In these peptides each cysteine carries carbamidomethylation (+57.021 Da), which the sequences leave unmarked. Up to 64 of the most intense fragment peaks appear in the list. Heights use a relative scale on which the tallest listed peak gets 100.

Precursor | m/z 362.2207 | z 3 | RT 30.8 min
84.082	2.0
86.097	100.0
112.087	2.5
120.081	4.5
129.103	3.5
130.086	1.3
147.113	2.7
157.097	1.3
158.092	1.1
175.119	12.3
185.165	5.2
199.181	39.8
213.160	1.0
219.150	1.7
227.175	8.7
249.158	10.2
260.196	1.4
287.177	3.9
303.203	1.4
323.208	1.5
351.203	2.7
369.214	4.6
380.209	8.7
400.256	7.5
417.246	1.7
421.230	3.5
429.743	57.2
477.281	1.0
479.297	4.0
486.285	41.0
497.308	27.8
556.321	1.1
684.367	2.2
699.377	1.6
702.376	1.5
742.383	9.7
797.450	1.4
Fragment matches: 175.119: y(1), 417.246: y(3), 287.177: y(4)²⁺, 380.209: y(6)²⁺, 429.743: y(7)²⁺, 486.285: y(8)²⁺, 227.175: b(2), 158.092: y(1)-NH3, 556.321: y(4)-NH3, 742.383: y(6)-NH3, 421.230: y(7)-NH3²⁺, 477.281: y(8)-H2O²⁺, 199.181: a(2), 129.103: internal VG-CO, 157.097: internal VG, 185.165: internal LV-CO, 213.160: internal LV, 86.097: immonium L/I, 112.087: immonium R-NH3
Top candidate: ILVGERLER - secure
Modified residues: none | Molecular formula: C47H85N15O14 | Share of listed intensity explained: 79% | Bonds covered: 6 of 8 | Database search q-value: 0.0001 | Observed mass: 1083.640 Da | Order not shown by the fragments: G4-E5, L7-E8

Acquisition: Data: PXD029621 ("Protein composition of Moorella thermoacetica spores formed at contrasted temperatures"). Sample origin: Moorella thermoacetica ATCC 39073. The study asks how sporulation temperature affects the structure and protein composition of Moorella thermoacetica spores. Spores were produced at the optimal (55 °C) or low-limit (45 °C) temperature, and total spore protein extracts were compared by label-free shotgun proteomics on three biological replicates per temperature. The proteins had been digested by trypsin. Instrument = Exactive Plus; fragmentation = HCD.